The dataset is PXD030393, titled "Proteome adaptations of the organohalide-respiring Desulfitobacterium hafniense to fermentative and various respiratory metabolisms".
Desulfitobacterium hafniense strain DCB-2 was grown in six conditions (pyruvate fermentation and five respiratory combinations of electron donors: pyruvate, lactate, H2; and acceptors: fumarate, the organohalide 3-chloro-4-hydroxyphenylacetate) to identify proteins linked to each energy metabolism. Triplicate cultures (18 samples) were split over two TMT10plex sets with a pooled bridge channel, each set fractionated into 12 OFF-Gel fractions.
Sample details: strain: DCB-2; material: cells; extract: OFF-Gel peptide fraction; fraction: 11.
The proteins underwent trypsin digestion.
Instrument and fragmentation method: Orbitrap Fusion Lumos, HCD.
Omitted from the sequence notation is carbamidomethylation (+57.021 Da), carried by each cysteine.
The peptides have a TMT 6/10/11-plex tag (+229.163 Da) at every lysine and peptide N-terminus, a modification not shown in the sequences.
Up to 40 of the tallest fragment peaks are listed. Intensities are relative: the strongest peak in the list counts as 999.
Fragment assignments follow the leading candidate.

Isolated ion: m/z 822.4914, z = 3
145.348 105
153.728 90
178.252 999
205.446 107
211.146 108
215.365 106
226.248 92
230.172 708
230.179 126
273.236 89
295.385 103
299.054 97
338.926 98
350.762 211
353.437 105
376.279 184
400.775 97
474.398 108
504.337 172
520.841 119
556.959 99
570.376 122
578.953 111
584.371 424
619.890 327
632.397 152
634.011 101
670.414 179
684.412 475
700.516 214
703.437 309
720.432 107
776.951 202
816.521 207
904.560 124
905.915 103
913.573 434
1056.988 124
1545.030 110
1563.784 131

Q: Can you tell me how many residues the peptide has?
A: Number of residues: 16.

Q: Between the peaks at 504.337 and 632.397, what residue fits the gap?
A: The interval measures 128.060 and matches glutamine (Q), residue mass 128.059.

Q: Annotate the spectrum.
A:
211.146  internal-PL
230.172  tag ion
350.762  b(2)++
376.279  y(1)
504.337  y(2)
584.371  b(6)++
619.890  b(7)++
632.397  y(3)
684.412  b(8)++
700.516  b(2)
703.437  y(4)
776.951  b(10)++
816.521  y(5)
913.573  y(6)

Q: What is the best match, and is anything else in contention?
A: LKPQNQAEANPLAQQK
Match confidence: secure

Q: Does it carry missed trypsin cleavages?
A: None were missed.

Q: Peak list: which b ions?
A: b2, b6, b7, b8 and b10.

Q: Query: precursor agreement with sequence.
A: Since the calculated m/z is 822.4863, the error works out to +6.2 ppm.

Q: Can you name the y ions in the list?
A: y1, y2, y3, y4, y5 and y6.